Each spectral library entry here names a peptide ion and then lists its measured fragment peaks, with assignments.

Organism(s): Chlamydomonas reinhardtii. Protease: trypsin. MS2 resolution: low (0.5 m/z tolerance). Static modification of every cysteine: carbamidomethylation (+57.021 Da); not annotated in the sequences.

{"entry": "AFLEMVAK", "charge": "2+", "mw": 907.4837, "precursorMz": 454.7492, "mz": [147.0, 191.1, 192.1, 218.2, 219.1, 220.1, 287.1, 317.2, 332.2, 333.2, 345.9, 369.9, 405.7, 419.4, 436.3, 437.3, 445.7, 446.3, 448.3, 449.1, 577.3, 578.3, 592.3, 689.3, 690.4, 691.4, 692.3, 713.4, 762.4, 763.5, 837.6], "intensity": [1.1, 32.4, 2.9, 3.6, 35.8, 4.0, 2.5, 1.6, 8.9, 1.8, 6.1, 1.6, 1.3, 6.0, 1.5, 1.0, 3.0, 1.2, 4.2, 1.1, 26.6, 6.8, 1.4, 1.3, 100.0, 41.0, 2.6, 1.2, 4.0, 1.1, 1.2], "annotation": ["", "a2", "", "y2", "b2", "", "", "y3", "b3", "", "y6^2", "", "", "y7^2", "", "", "parent-H2O^2", "", "y4", "y4 iso1", "y5", "y5 iso1", "b5", "", "y6", "", "", "", "b7", "b7 iso1", ""]}
How sure: 99%

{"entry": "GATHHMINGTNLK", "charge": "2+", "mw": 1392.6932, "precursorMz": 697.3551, "mz": [558.9, 567.7, 583.0, 607.5, 616.1, 622.1, 623.1, 624.4, 633.5, 634.8, 643.8, 644.6, 646.4, 653.4, 656.3, 657.3, 665.2, 666.4, 667.4, 668.7, 670.9, 673.9, 675.1, 676.0, 677.7, 679.0, 680.0, 682.1, 683.4, 684.5, 685.3, 687.0, 688.3, 689.0, 748.3, 759.5, 890.5, 891.5, 1027.6, 1028.6], "intensity": [22.2, 28.8, 77.1, 26.8, 25.3, 79.9, 26.0, 40.5, 41.4, 33.2, 27.0, 22.6, 24.0, 25.5, 36.1, 28.7, 24.0, 35.0, 26.5, 26.7, 52.9, 23.4, 31.8, 29.1, 26.5, 46.8, 100.0, 56.1, 55.6, 47.4, 25.9, 43.0, 67.9, 91.0, 28.5, 35.1, 56.2, 23.1, 63.1, 33.9], "annotation": ["", "", "y10^2", "", "", "", "", "", "y11^2", "", "", "", "y6", "", "", "", "", "", "", "", "", "", "", "", "", "", "", "", "", "", "", "", "parent-H2O^2", "", "b7", "y7", "y8", "y8 iso1", "y9", "y9 iso1"]}
How sure: 99%

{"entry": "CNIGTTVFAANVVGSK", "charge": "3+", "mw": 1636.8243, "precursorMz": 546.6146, "mz": [291.2, 364.8, 373.5, 390.3, 438.3, 447.0, 447.9, 482.9, 483.8, 489.3, 511.7, 518.3, 518.9, 528.3, 529.2, 534.5, 535.3, 537.3, 572.9, 603.4, 604.4, 625.0, 626.0, 629.3, 630.3, 647.3, 674.5, 675.4, 703.1, 728.3, 729.4, 737.1, 745.5, 746.4, 747.4, 875.5, 876.5, 892.5, 893.5, 894.5], "intensity": [21.8, 22.8, 15.6, 19.6, 44.1, 100.0, 15.2, 64.4, 5.9, 7.2, 6.2, 20.0, 9.2, 11.8, 11.1, 12.3, 8.3, 9.8, 6.5, 25.2, 7.2, 49.6, 23.4, 12.4, 7.0, 10.5, 85.5, 19.3, 9.2, 15.5, 17.8, 6.7, 28.2, 44.3, 11.8, 15.0, 6.3, 26.3, 19.8, 6.2], "annotation": ["y3", "", "y8^2", "y4", "", "y9^2", "", "b9^2", "", "y5", "", "b10^2 or a5", "", "b5-H2O", "", "", "", "", "", "y6", "y6 iso1", "b12^2", "", "b6-H2O", "", "b6", "y7 or b13^2", "", "b14^2", "", "b7-NH3", "", "y8", "b7 or b15^2", "", "b8-H2O or y9-NH3", "", "y9", "", ""]}
How sure: 99%